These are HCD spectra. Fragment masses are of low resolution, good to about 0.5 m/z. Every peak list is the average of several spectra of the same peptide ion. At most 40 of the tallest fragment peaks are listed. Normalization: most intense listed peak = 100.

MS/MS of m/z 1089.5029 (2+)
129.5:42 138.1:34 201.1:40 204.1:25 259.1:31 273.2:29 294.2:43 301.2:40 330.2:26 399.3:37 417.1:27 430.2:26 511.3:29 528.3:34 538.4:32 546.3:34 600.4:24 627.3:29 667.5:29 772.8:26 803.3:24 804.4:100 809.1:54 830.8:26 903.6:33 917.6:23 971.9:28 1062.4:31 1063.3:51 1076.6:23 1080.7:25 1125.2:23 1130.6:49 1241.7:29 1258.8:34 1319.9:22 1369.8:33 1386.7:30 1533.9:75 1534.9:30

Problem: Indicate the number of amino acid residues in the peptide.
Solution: Length: 18 residues.

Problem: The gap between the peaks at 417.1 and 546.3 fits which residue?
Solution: Between the peaks lies a gap of 129.2, matching glutamate (E), for which the residue mass is 129.0.

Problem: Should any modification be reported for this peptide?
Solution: No, there is none to report.

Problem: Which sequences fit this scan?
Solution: ESAEEVFQQNLVHEEDFK
Estimated confidence: 0.99

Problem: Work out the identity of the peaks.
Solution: y2 at 294.2; b4-H2O at 399.3; b4 at 417.1; b5-H2O at 528.3; y4 at 538.4; b5 at 546.3; b6-H2O at 627.3; y5 at 667.5; y6 at 804.4; y7 at 903.6; prec-H2O++ at 1080.7; y9 at 1130.6; y10-NH3 at 1241.7; y10 at 1258.8; y11 at 1386.7; y12 at 1533.9; y12 13C at 1534.9

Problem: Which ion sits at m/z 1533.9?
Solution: What appears at m/z 1533.9 is y12, namely the last 12 residues (FQQNLVHEEDFK), charge 1+.